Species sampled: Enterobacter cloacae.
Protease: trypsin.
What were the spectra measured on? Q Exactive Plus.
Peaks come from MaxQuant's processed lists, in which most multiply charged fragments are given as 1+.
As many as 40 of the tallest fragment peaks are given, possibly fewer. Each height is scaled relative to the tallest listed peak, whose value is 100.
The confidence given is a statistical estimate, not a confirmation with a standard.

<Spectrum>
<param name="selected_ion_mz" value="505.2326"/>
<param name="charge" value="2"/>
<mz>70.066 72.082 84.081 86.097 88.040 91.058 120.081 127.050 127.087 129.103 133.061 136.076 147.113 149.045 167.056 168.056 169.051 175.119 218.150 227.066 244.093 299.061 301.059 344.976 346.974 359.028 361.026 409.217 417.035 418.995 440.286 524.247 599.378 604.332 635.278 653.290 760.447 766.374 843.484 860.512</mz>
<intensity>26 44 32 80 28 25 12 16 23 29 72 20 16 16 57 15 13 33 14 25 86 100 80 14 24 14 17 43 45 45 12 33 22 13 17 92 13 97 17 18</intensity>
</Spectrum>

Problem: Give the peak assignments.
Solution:
766.374 → y6
653.290 → y5
244.093 → b2
86.097 → L/I immonium
409.217 → y3
524.247 → y4
175.119 → y1
88.040 → a1
227.066 → b2-NH3
136.076 → Y immonium
635.278 → y5-H2O

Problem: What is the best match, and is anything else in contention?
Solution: DQIEDYAR
Match confidence: 0.99

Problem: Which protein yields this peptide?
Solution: Methionine synthase (metH, A0A7H8UA85), residues 1198 to 1205.

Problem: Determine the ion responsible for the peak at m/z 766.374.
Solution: The peak at m/z 766.374 comes from y6, that is, the last 6 residues (IEDYAR), charge 1+.

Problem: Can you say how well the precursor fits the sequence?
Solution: Calc. m/z 505.2329, error -0.6 ppm.